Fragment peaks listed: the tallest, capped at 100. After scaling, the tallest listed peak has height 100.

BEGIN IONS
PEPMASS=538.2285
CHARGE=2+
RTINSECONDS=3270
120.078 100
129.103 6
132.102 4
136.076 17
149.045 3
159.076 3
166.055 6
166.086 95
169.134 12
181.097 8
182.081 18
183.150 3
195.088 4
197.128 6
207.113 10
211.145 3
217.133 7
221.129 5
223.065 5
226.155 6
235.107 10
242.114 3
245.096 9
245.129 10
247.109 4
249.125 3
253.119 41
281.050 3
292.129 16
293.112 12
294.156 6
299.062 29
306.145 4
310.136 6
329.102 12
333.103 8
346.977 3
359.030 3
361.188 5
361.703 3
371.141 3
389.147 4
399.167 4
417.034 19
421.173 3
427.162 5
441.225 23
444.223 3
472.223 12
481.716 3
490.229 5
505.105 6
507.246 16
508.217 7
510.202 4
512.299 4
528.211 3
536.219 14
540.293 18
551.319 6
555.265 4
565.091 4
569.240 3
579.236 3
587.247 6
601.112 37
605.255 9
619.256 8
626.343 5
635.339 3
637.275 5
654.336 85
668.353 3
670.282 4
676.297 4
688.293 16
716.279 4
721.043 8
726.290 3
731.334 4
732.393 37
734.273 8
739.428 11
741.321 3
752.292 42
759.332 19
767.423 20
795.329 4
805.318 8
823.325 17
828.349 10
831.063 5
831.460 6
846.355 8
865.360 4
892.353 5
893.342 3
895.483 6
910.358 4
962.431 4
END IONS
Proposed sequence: M(ox)PSGFTDASF
Match confidence: 99%
Chemical formula: C47H66N10O17S | Error: +9.0 ppm | Matched intensity: 32% | From protein: F-box only protein 38 (FBXO38, Q6PIJ6) | Species: Homo sapiens | Stretches of unproven order: M1-P2, S3-G4
Annotated peaks: 166.086 = y_1+, 181.097 = b_2-CH4SO+, 235.107 = y_2-H2O+, 242.114 = internal PSG, 245.096 = b_2+, 253.119 = y_2+, 292.129 = internal SGF, 306.145 = y_3-H2O+, 371.141 = b_4-H2O+, 389.147 = b_4+, 421.173 = y_4-H2O+, 490.229 = internal PSGFT, 536.219 = b_5+, 605.255 = internal PSGFTD, 619.256 = b_6-H2O+, 637.275 = b_6+, 688.293 = b_7-CH4SO+, 734.273 = b_7-H2O+, 752.292 = b_7+, 759.332 = b_8-CH4SO+, 795.329 = a_8+, 805.318 = b_8-H2O+, 823.325 = b_8+, 892.353 = b_9-H2O+, 910.358 = b_9+

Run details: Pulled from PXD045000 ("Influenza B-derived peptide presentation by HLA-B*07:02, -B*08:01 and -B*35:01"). The sample was obtained from Homo sapiens. Conditions of this sample: strain: C1R.B*35:01; material: B-lymphoblastoid cells; genotype: transfected with HLA-B*35:01; treatment: uninfected; extract: HLA class I peptides immunopurified with W6/32 antibody; fraction: pool 2. The analysis was done without digesting the sample with a protease. Note that the instrument was Q Exactive.